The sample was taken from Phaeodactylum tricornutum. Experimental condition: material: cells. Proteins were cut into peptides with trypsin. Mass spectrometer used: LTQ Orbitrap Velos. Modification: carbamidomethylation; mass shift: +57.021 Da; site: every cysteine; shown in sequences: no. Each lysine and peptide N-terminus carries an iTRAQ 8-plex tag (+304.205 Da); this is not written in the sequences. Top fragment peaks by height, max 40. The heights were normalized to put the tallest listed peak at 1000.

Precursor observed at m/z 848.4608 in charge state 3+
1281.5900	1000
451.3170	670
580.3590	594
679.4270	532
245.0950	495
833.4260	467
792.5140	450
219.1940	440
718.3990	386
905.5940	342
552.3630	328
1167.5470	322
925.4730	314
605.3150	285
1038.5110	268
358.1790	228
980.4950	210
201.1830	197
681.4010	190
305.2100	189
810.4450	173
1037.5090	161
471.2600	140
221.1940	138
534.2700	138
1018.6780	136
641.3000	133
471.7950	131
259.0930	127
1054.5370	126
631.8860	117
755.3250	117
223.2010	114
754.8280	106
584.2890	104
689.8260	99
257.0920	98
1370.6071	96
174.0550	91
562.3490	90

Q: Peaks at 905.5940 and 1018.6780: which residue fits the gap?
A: Gap of 113.0840 observed, consistent with residue mass 113.0841 for leucine or isoleucine (L/I).

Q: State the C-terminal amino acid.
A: Lysine [K].

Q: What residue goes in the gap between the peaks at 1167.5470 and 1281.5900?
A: Taking the difference yields 114.0430, in agreement with asparagine (N), residue mass 114.0429.

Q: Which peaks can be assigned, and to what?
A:
* 451.3170 = y(1) +K
* 580.3590 = y(2) +E
* 679.4270 = y(3) +V
* 792.5140 = y(4) +L
* 905.5940 = y(5) +L
* 1018.6780 = y(6) +I
* 631.8860 = y(8)++ +PM(+15.99)
* 1038.5110 = b(6)
* 1167.5470 = b(7) +E
* 1281.5900 = b(8) +N
* 562.3490 = y(2)-H2O
* 245.0950 = int(PM(+15.99))
* 358.1790 = int(PM(+15.99)I)
* 471.2600 = int(PM(+15.99)IL)
* 305.2100 = tag ion

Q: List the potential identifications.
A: TQ(+0.98)TCELENPM(+15.99)ILLVEK (good)

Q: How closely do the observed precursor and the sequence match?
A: Theoretical m/z 848.4567; mass error +4.8 ppm.

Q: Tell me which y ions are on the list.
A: y1, y2, y3, y4, y5, y6 and y8.

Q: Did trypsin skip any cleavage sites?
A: None were missed.